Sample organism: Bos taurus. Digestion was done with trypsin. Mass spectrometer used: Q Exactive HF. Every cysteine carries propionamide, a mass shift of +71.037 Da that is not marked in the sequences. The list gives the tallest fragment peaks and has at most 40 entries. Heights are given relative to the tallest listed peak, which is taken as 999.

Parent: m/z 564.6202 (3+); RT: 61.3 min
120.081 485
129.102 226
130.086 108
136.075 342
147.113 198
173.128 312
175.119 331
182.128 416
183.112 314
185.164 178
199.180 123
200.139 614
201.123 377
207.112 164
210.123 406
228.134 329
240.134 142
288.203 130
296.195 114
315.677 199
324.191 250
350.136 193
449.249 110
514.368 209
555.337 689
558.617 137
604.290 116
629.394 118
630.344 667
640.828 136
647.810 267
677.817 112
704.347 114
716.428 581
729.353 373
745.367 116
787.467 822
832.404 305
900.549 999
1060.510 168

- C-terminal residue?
  Lysine (K)

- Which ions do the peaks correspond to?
  147.113 y1 | 630.344 y5 | 315.677 y5 2+ | 745.367 y6 | 832.404 y7 | 1060.510 y9 | 604.290 y10 2+ | 647.810 y11 2+ | 704.347 y12 2+ | 129.102 y1-H2O | 130.086 y1-NH3 | 729.353 b7-H2O | 558.617 precursor-H2O 3+ | 350.136 int. SFD | 120.081 imm(F)

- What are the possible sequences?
  QGVLSFDLSDPEKEK
How sure: highly likely, 95%
Another precursor seems to contribute: QVIASDLILR/2 at m/z 564.34, with 175.119 y1 | 228.134 b2 | 288.203 y2 | 514.368 y4 | 629.394 y5 | 716.428 y6 | 787.467 y7 | 900.549 y8